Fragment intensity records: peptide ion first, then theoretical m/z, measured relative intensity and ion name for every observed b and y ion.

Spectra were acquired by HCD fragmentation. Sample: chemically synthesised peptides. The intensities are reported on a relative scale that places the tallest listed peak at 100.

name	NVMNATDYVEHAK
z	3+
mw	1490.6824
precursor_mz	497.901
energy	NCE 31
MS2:
147.113 (100) = y_1
214.119 (68) = b_2
218.150 (21) = y_2
292.164 (3) = y_5^2
345.159 (8) = b_3
355.209 (20) = y_3
373.695 (5) = y_6^2
431.209 (3) = y_7^2
459.202 (2) = b_4
481.733 (1) = y_8^2
484.251 (33) = y_4
517.251 (22) = y_9^2
574.273 (12) = y_10^2
583.320 (25) = y_5
631.287 (5) = b_6
639.793 (13) = y_11^2
746.383 (29) = y_6
861.410 (31) = y_7
962.458 (35) = y_8
1033.495 (16) = y_9
1147.538 (8) = y_10
END

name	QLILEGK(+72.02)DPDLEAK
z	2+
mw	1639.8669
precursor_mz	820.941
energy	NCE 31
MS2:
147.113 (27) = y_1
218.150 (34) = y_2
242.150 (74) = b_2
355.234 (60) = b_3
460.277 (49) = y_4
468.318 (7) = b_4
494.253 (3) = y_8^2
575.304 (2) = y_5
587.285 (10) = y_10^2
597.361 (2) = b_5
643.827 (6) = y_11^2
654.382 (14) = b_6
672.356 (100) = y_6
787.383 (29) = y_7
987.499 (10) = y_8
1044.521 (45) = y_9
1173.563 (36) = y_10
1286.647 (26) = y_11
1399.731 (20) = y_12
END

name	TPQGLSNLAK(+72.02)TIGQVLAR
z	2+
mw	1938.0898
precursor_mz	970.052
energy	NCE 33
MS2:
175.119 (25) = y_1
199.108 (9) = b_2
246.156 (10) = y_2
327.166 (5) = b_3
359.240 (14) = y_3
384.188 (24) = b_4
458.309 (8) = y_4
497.272 (11) = b_5
584.304 (5) = b_6
586.367 (6) = y_5
643.389 (43) = y_6
698.347 (6) = b_7
756.473 (22) = y_7
811.431 (5) = b_8
857.520 (60) = y_8
882.468 (4) = b_9
919.528 (10) = y_17^2
1057.636 (57) = y_9
1082.584 (2) = b_10
1128.674 (100) = y_10
1241.758 (35) = y_11
1355.801 (40) = y_12
1442.833 (84) = y_13
1555.917 (13) = y_14
1612.938 (49) = y_15
1740.997 (16) = y_16
END

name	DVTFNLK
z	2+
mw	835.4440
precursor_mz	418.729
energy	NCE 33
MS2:
147.113 (35) = y_1
215.103 (28) = b_2
260.197 (39) = y_2
316.150 (3) = b_3
374.240 (50) = y_3
521.308 (30) = y_4
622.356 (100) = y_5
END

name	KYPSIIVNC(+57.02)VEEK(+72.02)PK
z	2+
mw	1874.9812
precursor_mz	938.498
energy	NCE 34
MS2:
147.113 (63) = y_1
244.166 (100) = y_2
292.166 (26) = b_2
444.282 (42) = y_3
573.324 (31) = y_4
702.367 (22) = y_5
END

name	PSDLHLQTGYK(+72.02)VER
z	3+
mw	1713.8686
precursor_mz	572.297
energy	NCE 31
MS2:
175.119 (100) = y_1
185.092 (20) = b_2
275.635 (34) = b_5^2
300.119 (17) = b_3
304.162 (10) = y_2
383.708 (2) = y_5^2
396.206 (20) = b_7^2
403.230 (8) = y_3
412.219 (1) = y_6^2
462.743 (9) = y_7^2
475.241 (26) = b_9^2
550.262 (66) = b_5
603.346 (29) = y_4
651.844 (30) = y_10^2
656.830 (6) = b_11^2
663.346 (20) = b_6
765.899 (5) = y_12^2
766.409 (29) = y_5
791.405 (7) = b_7
809.415 (70) = y_13^2
823.431 (12) = y_6
892.452 (1) = b_8
924.479 (48) = y_7
949.474 (1) = b_9
1052.537 (42) = y_8
1165.621 (20) = y_9
1302.680 (7) = y_10
END

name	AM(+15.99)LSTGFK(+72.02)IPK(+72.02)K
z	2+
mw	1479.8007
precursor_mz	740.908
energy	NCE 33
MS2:
147.113 (21) = y_1
219.080 (37) = b_2
332.164 (12) = b_3
347.229 (9) = y_2
419.196 (3) = b_4
444.282 (100) = y_3
557.366 (8) = y_4
961.572 (10) = y_7
1062.619 (8) = y_8
1149.651 (13) = y_9
1262.735 (8) = y_10
END